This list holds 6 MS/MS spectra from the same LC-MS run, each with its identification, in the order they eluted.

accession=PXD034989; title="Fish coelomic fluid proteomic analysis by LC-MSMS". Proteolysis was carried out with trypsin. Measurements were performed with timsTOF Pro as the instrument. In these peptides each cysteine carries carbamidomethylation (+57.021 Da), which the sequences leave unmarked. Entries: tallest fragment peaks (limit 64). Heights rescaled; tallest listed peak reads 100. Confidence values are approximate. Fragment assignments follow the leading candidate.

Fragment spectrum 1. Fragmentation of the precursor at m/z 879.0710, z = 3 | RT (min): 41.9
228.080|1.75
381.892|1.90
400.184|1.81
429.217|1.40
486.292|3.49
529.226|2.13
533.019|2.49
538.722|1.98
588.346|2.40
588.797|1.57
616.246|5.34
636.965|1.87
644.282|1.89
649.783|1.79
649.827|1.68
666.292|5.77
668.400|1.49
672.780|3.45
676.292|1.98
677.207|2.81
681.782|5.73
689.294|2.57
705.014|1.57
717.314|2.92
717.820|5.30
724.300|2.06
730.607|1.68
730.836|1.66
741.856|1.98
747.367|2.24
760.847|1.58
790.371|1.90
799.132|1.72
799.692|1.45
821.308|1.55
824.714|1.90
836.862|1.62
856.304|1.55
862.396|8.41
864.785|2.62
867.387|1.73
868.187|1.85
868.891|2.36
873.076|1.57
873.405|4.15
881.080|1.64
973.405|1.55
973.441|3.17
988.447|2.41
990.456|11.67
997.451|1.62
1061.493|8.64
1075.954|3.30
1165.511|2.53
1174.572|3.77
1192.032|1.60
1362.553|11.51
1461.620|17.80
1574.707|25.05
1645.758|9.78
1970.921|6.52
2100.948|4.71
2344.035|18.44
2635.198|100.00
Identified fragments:
mz,ion
486.292,y4
747.367,y6 +CT
862.396,y7 +D
990.456,y8 +Q
1061.493,y9 +A
1174.572,y10 +L
2100.948,y18
2344.035,y20 +NE
824.714,y21^3+ +K
666.292,b5
1362.553,b11
681.782,b11^2+
1461.620,b12 +V
1574.707,b13 +L
1645.758,b14 +A
672.780,b11-18^2+
2635.198,precursor
Possible sequences:
1. YKNEMPHSCSQVLAQDCTPELK - 90%
Error: +1.3 ppm

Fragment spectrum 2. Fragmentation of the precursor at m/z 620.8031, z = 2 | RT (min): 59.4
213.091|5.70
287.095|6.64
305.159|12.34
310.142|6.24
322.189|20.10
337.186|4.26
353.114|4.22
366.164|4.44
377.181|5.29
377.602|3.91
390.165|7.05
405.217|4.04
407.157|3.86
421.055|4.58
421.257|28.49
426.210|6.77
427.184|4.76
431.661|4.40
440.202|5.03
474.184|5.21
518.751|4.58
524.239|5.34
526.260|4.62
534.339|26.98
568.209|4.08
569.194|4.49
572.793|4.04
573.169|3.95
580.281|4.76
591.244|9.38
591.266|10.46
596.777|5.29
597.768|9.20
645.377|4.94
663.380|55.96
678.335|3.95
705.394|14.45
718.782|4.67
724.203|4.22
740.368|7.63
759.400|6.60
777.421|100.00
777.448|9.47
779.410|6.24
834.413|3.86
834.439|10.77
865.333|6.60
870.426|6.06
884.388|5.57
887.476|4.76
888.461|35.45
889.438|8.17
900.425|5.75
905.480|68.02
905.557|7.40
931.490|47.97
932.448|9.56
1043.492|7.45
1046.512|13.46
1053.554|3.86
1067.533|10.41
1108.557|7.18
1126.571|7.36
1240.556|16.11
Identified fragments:
mz,ion
322.189,y2 +FR
421.257,y3 +V
534.339,y4 +L
663.380,y5 +E
777.421,y6 +N
905.480,y7 +Q
305.159,y2-17
645.377,y5-18
759.400,y6-18
887.476,y7-18
888.461,y7-17
526.260,y8-17^2+
1108.557,y9-17
Possible sequences:
1. DGYQNELVFR - 99%
Error: +2.6 ppm

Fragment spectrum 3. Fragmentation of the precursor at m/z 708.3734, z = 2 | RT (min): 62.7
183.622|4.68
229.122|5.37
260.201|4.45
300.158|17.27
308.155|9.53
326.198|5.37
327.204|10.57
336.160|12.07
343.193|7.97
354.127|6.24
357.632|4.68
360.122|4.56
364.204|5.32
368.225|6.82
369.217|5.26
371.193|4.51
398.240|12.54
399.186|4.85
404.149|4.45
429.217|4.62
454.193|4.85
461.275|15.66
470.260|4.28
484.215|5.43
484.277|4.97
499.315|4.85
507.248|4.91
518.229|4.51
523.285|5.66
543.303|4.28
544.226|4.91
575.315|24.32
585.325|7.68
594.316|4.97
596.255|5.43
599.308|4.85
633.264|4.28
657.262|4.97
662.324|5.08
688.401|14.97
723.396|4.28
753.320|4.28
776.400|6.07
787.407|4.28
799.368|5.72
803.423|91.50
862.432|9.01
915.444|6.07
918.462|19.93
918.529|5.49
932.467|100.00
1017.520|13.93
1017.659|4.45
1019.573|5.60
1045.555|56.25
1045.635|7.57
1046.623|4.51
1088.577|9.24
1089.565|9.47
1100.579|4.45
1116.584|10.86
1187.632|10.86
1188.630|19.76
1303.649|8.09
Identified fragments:
mz,ion
260.201,y2 +LK
461.275,y4 +NS
575.315,y5 +N
688.401,y6 +L
803.423,y7 +D
932.467,y8 +E
1045.555,y9 +L
523.285,y9^2+
1116.584,y10 +A
1187.632,y11 +A
594.316,y11^2+
229.122,b2 +LD
300.158,b3 +A
371.193,b4 +A
484.277,b5 +L
915.444,y8-17
Possible sequences:
1. LDAALEDLNNSLK - 99%
Error: +1.3 ppm

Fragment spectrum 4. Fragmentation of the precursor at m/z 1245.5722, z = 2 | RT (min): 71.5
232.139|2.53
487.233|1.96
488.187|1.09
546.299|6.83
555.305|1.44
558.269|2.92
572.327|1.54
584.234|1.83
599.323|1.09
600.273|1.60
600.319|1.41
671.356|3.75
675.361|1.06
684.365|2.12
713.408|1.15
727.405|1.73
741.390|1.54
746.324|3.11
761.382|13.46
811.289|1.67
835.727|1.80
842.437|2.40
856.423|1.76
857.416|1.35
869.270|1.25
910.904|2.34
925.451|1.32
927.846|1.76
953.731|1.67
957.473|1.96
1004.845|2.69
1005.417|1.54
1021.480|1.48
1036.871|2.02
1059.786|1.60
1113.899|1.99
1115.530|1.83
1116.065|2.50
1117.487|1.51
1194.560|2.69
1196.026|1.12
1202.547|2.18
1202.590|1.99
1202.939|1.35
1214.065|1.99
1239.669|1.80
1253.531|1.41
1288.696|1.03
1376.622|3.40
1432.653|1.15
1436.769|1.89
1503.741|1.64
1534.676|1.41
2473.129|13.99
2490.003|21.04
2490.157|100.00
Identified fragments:
mz,ion
232.139,y2 +GR
546.299,y5 +SVQ
761.382,y7 +SQ
1432.653,y13
910.904,y17^2+
599.323,b5
741.390,b7 +AA
856.423,b8 +D
957.473,b9 +T
1115.530,b11 +TG
1202.590,b12 +S
2490.157,precursor
Possible sequences:
1. GLEWIAADTTGSSNYYSQSVQGR - 90%
Error: -6.4 ppm

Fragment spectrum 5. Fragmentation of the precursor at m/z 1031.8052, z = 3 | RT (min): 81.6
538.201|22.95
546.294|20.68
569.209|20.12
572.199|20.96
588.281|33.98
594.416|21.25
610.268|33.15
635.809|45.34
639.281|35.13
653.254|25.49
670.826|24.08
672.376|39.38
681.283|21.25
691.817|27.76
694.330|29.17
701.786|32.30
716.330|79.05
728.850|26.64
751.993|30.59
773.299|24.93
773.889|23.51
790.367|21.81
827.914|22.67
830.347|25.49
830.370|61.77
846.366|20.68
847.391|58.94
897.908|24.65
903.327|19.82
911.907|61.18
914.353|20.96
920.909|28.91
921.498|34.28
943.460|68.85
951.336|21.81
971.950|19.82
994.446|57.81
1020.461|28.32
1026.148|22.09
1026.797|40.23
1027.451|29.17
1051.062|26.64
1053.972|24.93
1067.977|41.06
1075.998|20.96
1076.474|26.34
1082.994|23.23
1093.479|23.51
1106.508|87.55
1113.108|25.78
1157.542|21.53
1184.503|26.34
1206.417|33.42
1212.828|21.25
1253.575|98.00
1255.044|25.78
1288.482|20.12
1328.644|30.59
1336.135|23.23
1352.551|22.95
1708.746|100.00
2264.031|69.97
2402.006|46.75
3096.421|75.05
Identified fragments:
mz,ion
716.330,y5
830.370,y6 +N
943.460,y7 +L
1106.508,y8 +Y
1253.575,y9 +F
691.817,y10^2+ +E
1708.746,y13 +PND
921.498,b8
635.809,b11^2+ +FSD
920.909,b16^2+
994.446,b17^2+ +F
1075.998,b18^2+ +Y
2264.031,b19 +L
846.366,y13-17^2+
790.367,b14-17^2+
847.391,b15-18^2+
911.907,b16-18^2+
Possible sequences:
1. LVHIGLCQFSDDPNDEFYLNEYYNK - 90%
Error: +2.4 ppm

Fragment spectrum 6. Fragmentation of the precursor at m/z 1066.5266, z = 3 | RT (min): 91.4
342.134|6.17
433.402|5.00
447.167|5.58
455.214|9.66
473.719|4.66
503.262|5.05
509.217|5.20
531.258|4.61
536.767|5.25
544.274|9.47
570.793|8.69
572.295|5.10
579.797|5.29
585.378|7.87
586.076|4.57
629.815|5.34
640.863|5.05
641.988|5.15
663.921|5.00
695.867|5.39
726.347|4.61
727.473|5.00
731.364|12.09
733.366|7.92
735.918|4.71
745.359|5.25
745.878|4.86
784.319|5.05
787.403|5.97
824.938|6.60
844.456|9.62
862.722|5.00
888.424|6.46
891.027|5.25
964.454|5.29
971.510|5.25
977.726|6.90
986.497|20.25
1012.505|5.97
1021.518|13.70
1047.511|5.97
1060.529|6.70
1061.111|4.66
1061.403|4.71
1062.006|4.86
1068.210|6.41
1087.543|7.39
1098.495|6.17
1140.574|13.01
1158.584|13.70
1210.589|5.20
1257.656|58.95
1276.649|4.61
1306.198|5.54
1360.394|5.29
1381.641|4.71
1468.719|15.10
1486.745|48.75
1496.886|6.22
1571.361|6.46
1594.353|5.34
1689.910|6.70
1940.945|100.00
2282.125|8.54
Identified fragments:
mz,ion
503.262,y4
731.364,y6 +DL
844.456,y7 +L
1486.745,y13
1940.945,y17
986.497,b9
1087.543,b10 +T
1158.584,b11 +A
1257.656,b12 +V
1468.719,y13-18
1047.511,y19-17^2+
1140.574,b11-18
1060.529,precursor-18^3+
455.214,internal-PEDI
Possible sequences:
1. VIQCSDLGLTAVPEDIPDDTTLLDLQNNK - 90%
Error: -7.2 ppm